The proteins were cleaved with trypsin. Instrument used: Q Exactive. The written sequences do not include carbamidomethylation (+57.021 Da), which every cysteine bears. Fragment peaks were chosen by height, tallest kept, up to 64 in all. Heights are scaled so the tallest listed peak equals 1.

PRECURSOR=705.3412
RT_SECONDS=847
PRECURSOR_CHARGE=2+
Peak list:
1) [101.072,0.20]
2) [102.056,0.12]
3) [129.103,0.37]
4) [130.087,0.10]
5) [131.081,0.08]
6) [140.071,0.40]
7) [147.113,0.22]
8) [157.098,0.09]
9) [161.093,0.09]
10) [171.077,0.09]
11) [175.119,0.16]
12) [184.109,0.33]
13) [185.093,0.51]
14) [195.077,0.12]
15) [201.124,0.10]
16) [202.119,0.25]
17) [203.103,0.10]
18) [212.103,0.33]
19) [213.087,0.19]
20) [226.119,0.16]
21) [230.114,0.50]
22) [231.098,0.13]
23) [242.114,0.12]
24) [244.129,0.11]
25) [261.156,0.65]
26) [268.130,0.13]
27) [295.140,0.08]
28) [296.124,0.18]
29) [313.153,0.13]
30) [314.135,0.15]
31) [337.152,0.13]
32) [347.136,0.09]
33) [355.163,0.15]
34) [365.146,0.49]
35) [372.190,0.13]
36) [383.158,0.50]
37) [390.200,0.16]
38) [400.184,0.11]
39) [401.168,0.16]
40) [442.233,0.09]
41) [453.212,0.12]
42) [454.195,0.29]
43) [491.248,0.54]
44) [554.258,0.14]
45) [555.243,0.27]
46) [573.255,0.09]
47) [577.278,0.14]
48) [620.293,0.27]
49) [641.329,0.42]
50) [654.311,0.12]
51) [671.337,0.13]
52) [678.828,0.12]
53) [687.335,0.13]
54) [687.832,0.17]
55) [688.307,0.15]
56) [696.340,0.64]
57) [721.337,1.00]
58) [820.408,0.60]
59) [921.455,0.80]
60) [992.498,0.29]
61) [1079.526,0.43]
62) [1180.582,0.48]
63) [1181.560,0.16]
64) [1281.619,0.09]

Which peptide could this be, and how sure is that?
1. QTTSATVTETENK (99%)

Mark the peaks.
101.072 = a1 | 102.056 = immonium E | 129.103 = y1-H2O | 130.087 = y1-NH3 | 147.113 = y1 | 185.093 = internal TT-H2O | 201.124 = internal TV | 202.119 = a2 | 203.103 = internal TT | 212.103 = b2-H2O | 213.087 = b2-NH3 | 230.114 = b2 | 231.098 = internal TE | 244.129 = y2-NH3 | 261.156 = y2 | 313.153 = b3-H2O | 314.135 = b3-NH3 | 372.190 = y3-H2O | 390.200 = y3 | 400.184 = b4-H2O | 401.168 = b4-NH3 | 491.248 = y4 | 573.255 = b6-NH3 | 620.293 = y5 | 671.337 = b7-H2O | 696.340 = prec-H2O(2+) | 721.337 = y6 | 820.408 = y7 | 921.455 = y8 | 992.498 = y9 | 1079.526 = y10 | 1180.582 = y11 | 1281.619 = y12

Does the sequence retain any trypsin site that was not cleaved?
Zero missed sites.

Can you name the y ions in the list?
y1, y2, y3, y4, y5, y6, y7, y8, y9, y10, y11 and y12.